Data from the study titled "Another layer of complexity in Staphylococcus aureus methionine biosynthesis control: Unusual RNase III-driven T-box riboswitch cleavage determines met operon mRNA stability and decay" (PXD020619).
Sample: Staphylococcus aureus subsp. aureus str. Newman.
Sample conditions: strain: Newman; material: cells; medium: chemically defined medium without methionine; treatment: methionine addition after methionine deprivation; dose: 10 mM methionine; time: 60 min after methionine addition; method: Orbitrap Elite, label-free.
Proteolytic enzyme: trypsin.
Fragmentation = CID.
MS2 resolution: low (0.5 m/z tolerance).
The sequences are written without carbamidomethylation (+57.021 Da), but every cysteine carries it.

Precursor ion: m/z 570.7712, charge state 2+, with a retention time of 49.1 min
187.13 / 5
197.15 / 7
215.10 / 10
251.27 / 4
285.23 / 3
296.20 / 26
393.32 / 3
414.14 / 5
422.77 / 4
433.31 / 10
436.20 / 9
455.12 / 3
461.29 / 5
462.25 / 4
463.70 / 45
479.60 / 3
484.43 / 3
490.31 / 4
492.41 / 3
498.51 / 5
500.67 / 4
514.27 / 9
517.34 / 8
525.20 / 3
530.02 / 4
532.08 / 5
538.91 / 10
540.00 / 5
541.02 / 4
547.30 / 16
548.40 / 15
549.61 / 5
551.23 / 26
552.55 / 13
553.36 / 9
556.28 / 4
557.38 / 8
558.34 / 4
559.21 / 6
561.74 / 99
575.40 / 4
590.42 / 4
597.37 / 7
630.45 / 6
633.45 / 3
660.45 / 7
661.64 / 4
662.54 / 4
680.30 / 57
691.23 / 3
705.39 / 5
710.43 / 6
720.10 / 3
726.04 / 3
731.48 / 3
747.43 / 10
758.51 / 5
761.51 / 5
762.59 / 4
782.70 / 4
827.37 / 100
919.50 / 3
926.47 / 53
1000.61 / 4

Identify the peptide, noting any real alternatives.
LTVFEDNM(ox)R
Confidence: 0.99

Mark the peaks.
187.13 a2+; 197.15 b2-H2O+; 215.10 b2+; 296.20 b3-H2O+; 414.14 y6++; 433.31 a4+; 436.20 y3+; 461.29 b4+; 463.70 y7++; 514.27 y8++; 551.23 y4+; 561.74 p-H2O++; 590.42 b5+; 680.30 y5+; 705.39 b6+; 827.37 y6+; 926.47 y7+

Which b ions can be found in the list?
b2, b4, b5 and b6.

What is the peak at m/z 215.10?
Identity of m/z 215.10: b2+ - the first 2 residues (LT), charge 1+.